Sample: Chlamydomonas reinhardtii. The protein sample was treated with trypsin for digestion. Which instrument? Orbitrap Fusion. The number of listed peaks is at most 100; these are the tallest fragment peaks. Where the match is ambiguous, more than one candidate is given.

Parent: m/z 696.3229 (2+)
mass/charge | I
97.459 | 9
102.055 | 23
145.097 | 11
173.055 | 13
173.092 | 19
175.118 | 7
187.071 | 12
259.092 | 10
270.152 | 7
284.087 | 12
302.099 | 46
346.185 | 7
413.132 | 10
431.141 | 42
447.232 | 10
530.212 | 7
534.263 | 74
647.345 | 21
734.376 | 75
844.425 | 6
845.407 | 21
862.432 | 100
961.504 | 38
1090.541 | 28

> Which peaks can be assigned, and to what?
y8 = 862.432, y7 = 734.376, y5 = 534.263, b3 = 302.099, b4 = 431.141, y9 = 961.504, y10 = 1090.541, E immonium = 102.055, y6 = 647.345, y8-NH3 = 845.407, b2 = 173.055, b3-H2O = 284.087, int. GE = 187.071, int. EE = 259.092, b4-H2O = 413.132, y4 = 447.232, y1 = 175.118, b5 = 530.212, y3 = 346.185, y8-H2O = 844.425

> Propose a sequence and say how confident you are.
DGEEVQSISTGNR
Est. probability: 99%
Next best: none

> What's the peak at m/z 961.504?
m/z 961.504 is labelled y9, which refers to the last 9 residues (VQSISTGNR), charge 1+.

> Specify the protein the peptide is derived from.
Flagellar radial spoke protein 1 (RSP1, Q27YU0), residues 279 to 291.

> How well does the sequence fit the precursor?
The calculated m/z comes out at 696.3235, for an error of -0.9 ppm.